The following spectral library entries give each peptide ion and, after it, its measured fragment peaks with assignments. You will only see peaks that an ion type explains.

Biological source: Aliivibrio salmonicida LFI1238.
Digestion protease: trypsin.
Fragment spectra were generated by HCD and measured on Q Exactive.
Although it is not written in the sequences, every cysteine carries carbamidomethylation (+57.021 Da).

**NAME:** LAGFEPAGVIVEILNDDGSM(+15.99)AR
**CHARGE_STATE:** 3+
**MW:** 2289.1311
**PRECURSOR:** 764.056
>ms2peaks
175.119   39.2 "y1", 185.128   25.3 "b2", 226.119   22.9 "internal-PAG", 228.134   20.8 "internal-AGV"
242.150   21.0 "b3", 246.156   18.9 "y2", 325.187   51.5 "internal-PAGV", 342.202   23.6 "internal-IVE"
438.271   40.9 "internal-PAGVI", 473.246   65.3 "y5-CH4SO", 518.261   18.7 "b5", 537.245   55.0 "y5"
537.339   18.6 "internal-PAGVIV", 588.272   40.6 "y6-CH4SO", 652.272   43.8 "y6", 703.300   30.3 "y7-CH4SO"
743.371   18.8 "b8", 767.298   38.2 "y7", 817.343   92.0 "y8-CH4SO", 842.440   79.5 "b9"
864.315   15.6 "y8-NH3", 881.341   100.0 "y8", 930.426   49.6 "y9-CH4SO", 955.524   58.5 "b10"
994.425   44.8 "y9", 1043.510   14.7 "y10-CH4SO", 1054.595   17.2 "b11", 1107.510   15.3 "y10"
1172.549   14.8 "y11-CH4SO", 1183.636   31.2 "b12", 1236.551   13.5 "y11"
Confidence: 0.90

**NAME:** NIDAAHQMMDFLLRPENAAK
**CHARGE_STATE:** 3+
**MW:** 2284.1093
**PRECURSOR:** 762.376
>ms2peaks
187.071   5.6 "internal-DA", 199.180   30.0 "internal-LL-CO", 200.139   100.0 "a2", 209.103   11.6 "internal-AH"
211.107   6.3 "b2-NH3", 218.150   15.6 "y2", 227.175   21.7 "internal-LL", 228.134   36.9 "b2"
266.124   17.0 "internal-HQ", 280.140   6.2 "internal-AAH", 326.134   7.4 "b3-NH3", 337.162   7.0 "internal-AHQ"
343.161   24.6 "b3", 395.167   11.5 "internal-DAAH", 397.169   5.7 "b4-NH3", 403.229   7.3 "y4"
414.198   13.3 "b4", 485.235   6.5 "b5", 579.835   22.8 "y10(2+)", 594.299   6.6 "a6"
622.294   9.3 "b6", 629.325   16.9 "y6", 686.667   8.1 "y18(3+)", 750.352   10.0 "b7"
756.702   6.6 "precursor-NH3(3+)", 768.390   10.7 "y13(2+)", 785.425   10.5 "y7", 823.907   10.4 "y14-NH3(2+)"
832.417   11.3 "y14(2+)", 898.508   12.1 "y8", 900.946   25.8 "y15(2+)", 936.465   8.6 "y16(2+)"
971.983   6.0 "y17(2+)", 972.484   8.5 "y17(2+) M+1", 1011.594   6.6 "y9", 1020.492   5.5 "y18-H2O(2+)"
1020.990   9.2 "y18-NH3(2+)", 1029.498   20.3 "y18(2+)", 1034.490   8.6 "b18(2+)", 1127.461   8.9 "b10"
1158.663   15.1 "y10", 1273.690   8.7 "y11", 1404.728   9.1 "y12", 1518.730   5.6 "y13-NH3"
1535.770   15.9 "y13", 1663.826   6.4 "y14"
Confidence: 0.99

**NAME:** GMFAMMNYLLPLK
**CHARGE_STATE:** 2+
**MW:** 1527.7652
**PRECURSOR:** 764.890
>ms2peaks
120.081   100.0 "immonium F", 129.102   10.4 "y1-H2O", 130.086   10.7 "y1-NH3", 136.076   3.2 "immonium Y"
147.113   29.8 "y1", 161.074   18.9 "a2", 175.090   2.4 "internal-AM-CO", 183.149   19.6 "internal-LP-CO"
189.069   22.7 "b2", 191.118   10.1 "internal-FA-CO", 203.085   2.1 "internal-AM", 211.144   18.0 "internal-LP"
219.113   12.5 "internal-FA", 235.093   2.1 "internal-MM-CO", 242.186   2.0 "y2-H2O", 246.090   5.4 "internal-MN"
250.118   2.6 "internal-NY-CO", 260.197   11.3 "y2", 263.088   1.8 "internal-MM", 277.154   2.0 "internal-YL"
278.113   5.2 "internal-NY", 324.228   2.1 "internal-LLP", 336.137   26.1 "b3", 339.239   4.0 "y3-H2O"
350.153   4.1 "internal-MFA", 357.249   83.0 "y3", 377.131   3.7 "internal-MMN", 379.179   4.3 "a4"
391.197   9.0 "internal-NYL", 407.174   9.5 "b4", 409.154   7.9 "internal-MNY", 470.333   21.7 "y4"
504.281   2.5 "internal-NYLL", 522.238   4.6 "internal-MNYL", 538.215   2.2 "b5", 540.193   2.3 "internal-MMNY"
583.418   4.5 "y5", 746.480   4.2 "y6", 860.523   7.7 "y7", 991.564   10.3 "y8"
1122.604   7.5 "y9", 1193.642   5.5 "y10"
Confidence: 0.99

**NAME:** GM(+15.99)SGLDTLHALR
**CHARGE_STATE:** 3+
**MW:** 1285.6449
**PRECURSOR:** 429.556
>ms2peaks
104.053   21.0 "immonium M", 110.072   91.5 "immonium H", 141.066   30.0 "b2-CH4SO", 158.093   18.5 "y1-NH3"
175.119   100.0 "y1", 205.064   25.0 "b2", 240.134   16.0 "internal-SGL-H2O", 248.653   39.0 "y4(2+)"
258.144   23.7 "internal-SGL", 359.240   53.5 "y3", 413.232   33.1 "y7(2+)", 496.299   58.9 "y4"
498.284   14.7 "y9(2+)", 541.802   16.2 "y10(2+)", 609.382   19.0 "y5", 710.432   21.5 "y6"
825.457   33.6 "y7"
Confidence: 0.99

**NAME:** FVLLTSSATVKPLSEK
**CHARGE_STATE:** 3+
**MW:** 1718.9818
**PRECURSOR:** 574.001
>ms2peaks
120.081   94.5 "immonium F", 129.102   24.1 "y1-H2O", 130.086   7.9 "y1-NH3", 147.113   14.6 "y1"
161.092   3.4 "internal-TS-CO", 171.076   3.4 "internal-TS-H2O", 173.129   3.6 "internal-TV-CO", 183.113   4.7 "internal-TV-H2O"
185.165   37.9 "internal-VL-CO", 187.144   6.4 "internal-LT-CO", 189.087   4.3 "internal-TS", 197.129   4.1 "internal-LT-H2O"
199.181   27.5 "internal-LL-CO", 201.123   7.8 "internal-TV", 213.160   34.1 "internal-VL", 215.139   8.1 "internal-LT"
219.149   100.0 "a2", 227.175   15.6 "internal-LL", 247.144   46.6 "b2", 258.145   5.0 "y2-H2O"
276.155   2.7 "y2", 328.223   4.4 "internal-LLT", 360.228   8.2 "b3", 363.187   7.3 "y3"
521.302   2.8 "y10-H2O(2+)", 530.306   8.1 "y10(2+)", 555.314   6.3 "y5-H2O", 564.818   3.3 "y11-H2O(2+)"
615.341   5.3 "y12-H2O(2+)", 624.346   25.4 "y12(2+)", 671.881   4.1 "y13-H2O(2+)", 680.888   10.0 "y13(2+)"
701.419   11.7 "y6", 728.425   3.3 "y14-H2O(2+)", 737.429   9.5 "y14(2+)", 800.487   8.5 "y7"
901.536   13.5 "y8", 972.573   8.4 "y9", 1059.606   8.1 "y10", 1146.637   10.0 "y11"
1247.685   10.0 "y12"
Confidence: 0.99